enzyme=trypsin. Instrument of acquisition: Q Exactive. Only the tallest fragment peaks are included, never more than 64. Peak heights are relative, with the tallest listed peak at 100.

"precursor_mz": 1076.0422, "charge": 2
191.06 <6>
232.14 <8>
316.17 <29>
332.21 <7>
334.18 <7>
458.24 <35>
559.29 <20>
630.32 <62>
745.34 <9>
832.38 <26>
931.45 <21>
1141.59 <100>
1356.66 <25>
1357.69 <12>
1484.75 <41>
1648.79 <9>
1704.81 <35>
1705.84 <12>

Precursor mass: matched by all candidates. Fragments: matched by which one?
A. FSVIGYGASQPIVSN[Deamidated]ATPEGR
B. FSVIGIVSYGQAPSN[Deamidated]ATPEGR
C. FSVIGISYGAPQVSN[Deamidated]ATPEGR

Which one? A, FSVIGYGASQPIVSN[Deamidated]ATPEGR.

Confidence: high
Explained peaks:
232.14	y2
458.24	y4
559.29	y5
630.32	y6
745.34	y7
832.38	y8
931.45	y9
1141.59	y11
1484.75	y15
1704.81	y17
334.18	b3
316.17	b3-H2O